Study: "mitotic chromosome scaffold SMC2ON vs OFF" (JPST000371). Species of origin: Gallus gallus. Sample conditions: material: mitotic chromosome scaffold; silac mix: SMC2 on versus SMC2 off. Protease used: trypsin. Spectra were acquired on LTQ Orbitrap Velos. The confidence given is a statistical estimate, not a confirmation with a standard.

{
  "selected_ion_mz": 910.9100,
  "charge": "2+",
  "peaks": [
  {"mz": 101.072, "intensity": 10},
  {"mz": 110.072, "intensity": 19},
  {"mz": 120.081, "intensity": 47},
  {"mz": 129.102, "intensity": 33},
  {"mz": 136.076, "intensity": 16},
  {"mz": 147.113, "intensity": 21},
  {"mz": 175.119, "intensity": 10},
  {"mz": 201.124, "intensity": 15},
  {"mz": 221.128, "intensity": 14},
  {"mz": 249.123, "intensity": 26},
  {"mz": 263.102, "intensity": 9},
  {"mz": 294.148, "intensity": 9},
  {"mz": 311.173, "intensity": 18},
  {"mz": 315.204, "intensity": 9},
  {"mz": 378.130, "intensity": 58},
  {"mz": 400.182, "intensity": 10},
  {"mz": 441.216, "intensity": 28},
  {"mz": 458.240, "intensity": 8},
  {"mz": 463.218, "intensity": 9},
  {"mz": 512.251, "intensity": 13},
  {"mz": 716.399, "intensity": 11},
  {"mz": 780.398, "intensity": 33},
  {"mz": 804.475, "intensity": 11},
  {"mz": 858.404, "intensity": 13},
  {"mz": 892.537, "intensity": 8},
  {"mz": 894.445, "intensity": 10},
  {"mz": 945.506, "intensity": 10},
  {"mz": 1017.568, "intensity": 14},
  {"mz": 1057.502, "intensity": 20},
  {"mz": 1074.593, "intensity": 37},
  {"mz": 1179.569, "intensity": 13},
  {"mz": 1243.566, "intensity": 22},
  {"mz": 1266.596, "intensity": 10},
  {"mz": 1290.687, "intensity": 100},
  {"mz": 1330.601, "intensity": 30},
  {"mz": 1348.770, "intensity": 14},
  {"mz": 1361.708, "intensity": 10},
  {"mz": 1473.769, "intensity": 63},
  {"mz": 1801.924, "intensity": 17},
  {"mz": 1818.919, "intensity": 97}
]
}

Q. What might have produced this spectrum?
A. FDDLSGEYNPEIFM[+15.9949]K
Estimated confidence: 99%
Also possible: none found

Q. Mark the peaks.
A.
imm F: 120.081
y1-H2O: 129.102
imm Y: 136.076
y1: 147.113
b2: 263.102
y2: 294.148
b3: 378.130
y3: 441.216
y6-CH4SO: 716.399
y6: 780.398
y7: 894.445
y8: 1057.502
y10-CH4SO: 1179.569
y10: 1243.566
y11-CH4SO: 1266.596
y11: 1330.601

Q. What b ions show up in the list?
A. b2 and b3.

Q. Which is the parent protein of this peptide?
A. rRNA biogenesis protein RRP36 (NPAS4, A0A8V0ZDL1), residues 99 to 113.

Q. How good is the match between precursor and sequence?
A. m/z (calc) = 910.9060; error = +4.4 ppm.

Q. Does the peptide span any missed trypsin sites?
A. Zero.